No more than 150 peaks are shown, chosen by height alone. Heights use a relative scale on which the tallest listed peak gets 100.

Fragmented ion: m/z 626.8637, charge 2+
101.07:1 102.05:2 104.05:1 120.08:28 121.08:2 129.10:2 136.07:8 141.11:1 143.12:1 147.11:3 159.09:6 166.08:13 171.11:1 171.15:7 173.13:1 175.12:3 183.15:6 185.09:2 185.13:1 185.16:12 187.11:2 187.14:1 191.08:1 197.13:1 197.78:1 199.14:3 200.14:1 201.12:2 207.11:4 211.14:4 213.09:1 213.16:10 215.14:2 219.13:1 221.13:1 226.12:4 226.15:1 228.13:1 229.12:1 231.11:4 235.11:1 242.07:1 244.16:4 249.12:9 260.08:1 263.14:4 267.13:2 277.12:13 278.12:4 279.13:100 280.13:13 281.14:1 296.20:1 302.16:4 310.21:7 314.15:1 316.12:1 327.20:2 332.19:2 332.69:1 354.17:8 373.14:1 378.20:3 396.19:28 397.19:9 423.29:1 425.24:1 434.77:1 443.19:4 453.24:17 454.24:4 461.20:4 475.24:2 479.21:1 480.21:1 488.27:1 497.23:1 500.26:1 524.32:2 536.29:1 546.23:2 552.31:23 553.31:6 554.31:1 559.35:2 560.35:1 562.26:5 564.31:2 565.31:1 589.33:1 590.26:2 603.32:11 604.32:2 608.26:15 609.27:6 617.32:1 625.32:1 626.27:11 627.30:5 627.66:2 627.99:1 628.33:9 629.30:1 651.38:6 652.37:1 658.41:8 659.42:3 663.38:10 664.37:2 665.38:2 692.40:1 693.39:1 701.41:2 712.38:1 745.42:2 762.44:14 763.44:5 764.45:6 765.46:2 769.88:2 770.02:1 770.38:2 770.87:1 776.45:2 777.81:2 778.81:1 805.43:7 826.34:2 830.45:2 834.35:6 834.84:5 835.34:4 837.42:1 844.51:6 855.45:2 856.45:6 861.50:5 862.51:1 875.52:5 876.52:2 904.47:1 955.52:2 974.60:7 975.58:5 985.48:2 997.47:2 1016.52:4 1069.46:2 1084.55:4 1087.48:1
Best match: VLPIPQQVVPY 98%
Calculated mass: 1251.7227 Da
Precursor error: -7.9 ppm
Share of listed intensity explained: 36%
Bond coverage: 6 of 10
Source protein: Beta-casein (CSN2, P05814)
Taxon: Homo sapiens
Peptide ends: one end was not made by the enzyme
Order not shown by the fragments: V1-L2, P5-Q7, P10-Y11
Fragment assignments: imm(Q) = 101.07, imm(Y) = 136.07, a2 = 185.16, b2 = 213.16, y2 = 279.13, y2 M+1 = 280.13, y2 M+2 = 281.14, VVP internal = 296.20, b3 = 310.21, QVV internal = 327.20, PQQ internal = 354.17, y3 = 378.20, b4 = 423.29, PQQV internal = 453.24, PQQV internal M+1 = 454.24, PQQVV internal = 552.31, PQQVV internal M+1 = 553.31, PQQVV internal M+2 = 554.31, PIPQQ internal = 564.31, PIPQQV internal = 663.38, b7 = 776.45, y7 = 830.45, b8 = 875.52, b8 M+1 = 876.52, b9 = 974.60

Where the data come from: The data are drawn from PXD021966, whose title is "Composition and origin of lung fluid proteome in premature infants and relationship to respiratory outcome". The sample analysed here came from Homo sapiens. Recorded for this sample: material: tracheal aspirate; clinical group: intubated premature infant with lung injury. Digestion was done with trypsin. The peptide ions were fragmented by HCD; the mass spectrometer was Q Exactive.